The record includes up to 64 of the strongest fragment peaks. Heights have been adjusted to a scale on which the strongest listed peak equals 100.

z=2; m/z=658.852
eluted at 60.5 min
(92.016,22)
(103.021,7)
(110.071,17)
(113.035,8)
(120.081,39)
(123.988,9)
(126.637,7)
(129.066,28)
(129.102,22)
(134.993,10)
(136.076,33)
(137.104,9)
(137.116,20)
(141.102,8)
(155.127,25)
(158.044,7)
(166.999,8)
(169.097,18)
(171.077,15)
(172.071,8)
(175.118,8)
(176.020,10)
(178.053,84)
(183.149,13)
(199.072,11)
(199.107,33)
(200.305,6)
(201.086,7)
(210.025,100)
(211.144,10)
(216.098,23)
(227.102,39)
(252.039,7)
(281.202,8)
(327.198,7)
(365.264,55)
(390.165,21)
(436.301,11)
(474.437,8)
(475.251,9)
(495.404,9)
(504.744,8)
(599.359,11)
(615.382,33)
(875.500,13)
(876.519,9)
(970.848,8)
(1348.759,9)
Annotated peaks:
| m/z | ion |
|---|---|
| 365.264 | y3 |
| 136.076 | imm. Y |
| 155.127 | y1 |
| 216.098 | b2 |
| 390.165 | internal PEY |
| 137.116 | y1-H2O |
| 599.359 | y5 |
| 436.301 | y4 |
| 199.072 | b2-NH3 |
Leading candidate: TNPEYIYAPLK(+8)
Match probability: 99%
Formula: C56[13C]6H93N11[15N]2O18; Theoretical neutral mass: 1315.6904 Da; Explained intensity: 24%; Bonds covered: 5 of 10; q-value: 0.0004; Source protein: NF-kappa-B-repressing factor (NKRF, O15226); Position in protein: 212-222; Taxon: Homo sapiens; Neutral mass: 1315.689 Da; Residues the ladder does not order: T1-N2, P3-I6, P9-L10

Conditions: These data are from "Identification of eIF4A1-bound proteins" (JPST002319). Origin (species): Homo sapiens. The sample: strain: HEK293; material: cells; extract: streptavidin pulldown; silac mix: light naive cells vs heavy SBP-tagged eIF4A1-expressing cells. For digestion, trypsin was used. Instrument: Q Exactive.